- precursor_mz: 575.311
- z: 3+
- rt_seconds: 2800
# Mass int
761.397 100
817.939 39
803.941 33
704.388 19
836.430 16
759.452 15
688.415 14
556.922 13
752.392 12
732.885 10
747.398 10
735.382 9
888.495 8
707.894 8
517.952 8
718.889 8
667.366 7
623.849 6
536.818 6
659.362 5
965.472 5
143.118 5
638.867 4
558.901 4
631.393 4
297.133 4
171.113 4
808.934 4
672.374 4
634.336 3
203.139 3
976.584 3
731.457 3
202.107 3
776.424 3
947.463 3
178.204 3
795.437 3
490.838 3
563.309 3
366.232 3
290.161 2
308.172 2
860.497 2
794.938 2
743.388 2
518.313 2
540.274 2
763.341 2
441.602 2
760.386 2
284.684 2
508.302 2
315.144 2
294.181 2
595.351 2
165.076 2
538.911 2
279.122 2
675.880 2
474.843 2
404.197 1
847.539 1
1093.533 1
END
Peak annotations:
203.14,y2
634.34,y6
735.38,y7
836.43,y8
965.47,y9
1093.53,y11
518.31,b4
631.39,b5
688.42,b6
759.45,b7
888.50,b8
623.85,b11(2+)
667.37,b12(2+)
732.89,b13(2+)
761.40,b14(2+)
817.94,b15(2+)
947.46,y9-H2O
752.39,b14-H2O(2+)
808.93,b15-H2O(2+)
731.46,a7
860.50,a8
143.12,int LG-CO
171.11,int LG
Proposed peptide: VRVYLGAETTRSMGLA - 0.99
Modified residues: none | Chemical formula: C74H126N22O23S | Calculated monoisotopic mass: 1722.9087 Da | Species: Physcomitrium patens | Measured neutral mass: 1722.911 Da | Residues the ladder does not order: V1-Y4

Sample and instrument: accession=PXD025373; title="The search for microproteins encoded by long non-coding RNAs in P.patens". Species: Physcomitrium patens. Experimental condition: material: gametophore; extract: endogenous peptides. Digestion: none; peptides measured without protease treatment. Mass spectrometer Q Exactive HF, fragmentation HCD.